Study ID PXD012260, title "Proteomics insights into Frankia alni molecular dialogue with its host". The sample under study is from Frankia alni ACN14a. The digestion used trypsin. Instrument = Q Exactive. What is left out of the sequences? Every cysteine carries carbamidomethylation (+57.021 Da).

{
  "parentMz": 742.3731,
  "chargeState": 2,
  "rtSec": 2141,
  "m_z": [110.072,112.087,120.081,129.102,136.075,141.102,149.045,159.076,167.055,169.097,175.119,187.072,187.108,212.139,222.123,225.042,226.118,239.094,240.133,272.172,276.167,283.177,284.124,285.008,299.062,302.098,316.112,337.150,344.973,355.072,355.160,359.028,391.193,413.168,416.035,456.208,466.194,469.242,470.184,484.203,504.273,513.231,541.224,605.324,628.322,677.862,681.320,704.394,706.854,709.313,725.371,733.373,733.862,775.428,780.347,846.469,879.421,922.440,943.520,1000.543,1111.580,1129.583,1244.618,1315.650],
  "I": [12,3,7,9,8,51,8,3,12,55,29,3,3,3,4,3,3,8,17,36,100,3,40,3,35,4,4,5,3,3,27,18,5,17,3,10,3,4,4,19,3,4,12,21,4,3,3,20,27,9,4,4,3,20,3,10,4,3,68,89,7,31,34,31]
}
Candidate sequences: {"APADEGPAAVTLDTR": "confident, 99%"}
Error: +0.1 ppm
Intensity explained: 81%
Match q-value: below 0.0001
Source protein: Stress-inducible protein putative adenine nucleotide-binding domain (FRAAL4747, Q0RGJ9)
Residues: 235-249
Residues whose order the peaks leave open: none
Marked peaks:
112.087 immonium R-NH3
141.102 a2
159.076 AD-CO internal
169.097 b2
175.119 y1
187.072 AD internal
212.139 a3
222.123 b3-H2O
226.118 GPA internal
240.133 b3
276.167 y2
284.124 PAD internal
302.098 DEG internal
316.112 ADE internal
337.150 b4-H2O
355.160 b4
391.193 y3
413.168 PADE internal
456.208 a5
466.194 b5-H2O
470.184 PADEG internal
484.203 b5
504.273 y4
513.231 a6
541.224 b6
605.324 y5
681.320 a8
704.394 y6
706.854 y14++
709.313 b8
733.373 parent-H2O++
733.862 parent-NH3++
775.428 y7
780.347 b9
846.469 y8
879.421 b10
943.520 y9
1000.543 y10
1111.580 y11-H2O
1129.583 y11
1244.618 y12
1315.650 y13